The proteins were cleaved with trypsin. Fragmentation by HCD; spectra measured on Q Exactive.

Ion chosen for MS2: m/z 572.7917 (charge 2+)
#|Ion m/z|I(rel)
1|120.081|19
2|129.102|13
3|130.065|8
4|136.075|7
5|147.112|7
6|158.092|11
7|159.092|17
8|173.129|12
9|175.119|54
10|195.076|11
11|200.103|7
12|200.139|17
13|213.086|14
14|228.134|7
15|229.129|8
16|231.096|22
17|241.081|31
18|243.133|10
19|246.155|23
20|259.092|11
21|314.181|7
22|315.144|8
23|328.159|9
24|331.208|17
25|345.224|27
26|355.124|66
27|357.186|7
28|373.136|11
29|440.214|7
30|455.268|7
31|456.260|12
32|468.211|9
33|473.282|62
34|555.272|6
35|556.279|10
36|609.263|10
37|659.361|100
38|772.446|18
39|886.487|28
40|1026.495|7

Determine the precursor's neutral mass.
From (m/z − 1.00728) × 2 we get 1143.569 Da.

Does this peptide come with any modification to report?
No modifications to list.

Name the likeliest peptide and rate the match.
EENLWQVAR, high

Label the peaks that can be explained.
  158.092 y1-17
  159.092 imm. W
  175.119 y1
  200.139 NL-28 internal
  228.134 NL internal
  229.129 y2-17
  231.096 a2
  241.081 b2-18
  246.155 y2
  259.092 b2
  315.144 WQ internal
  345.224 y3
  355.124 b3-18
  373.136 b3
  455.268 y4-18
  456.260 y4-17
  468.211 b4-18
  473.282 y4
  659.361 y5
  772.446 y6
  886.487 y7

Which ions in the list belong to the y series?
y1, y2, y3, y4, y5, y6 and y7.

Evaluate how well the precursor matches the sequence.
Using the theoretical m/z of 572.7909, one obtains an error of +1.4 ppm.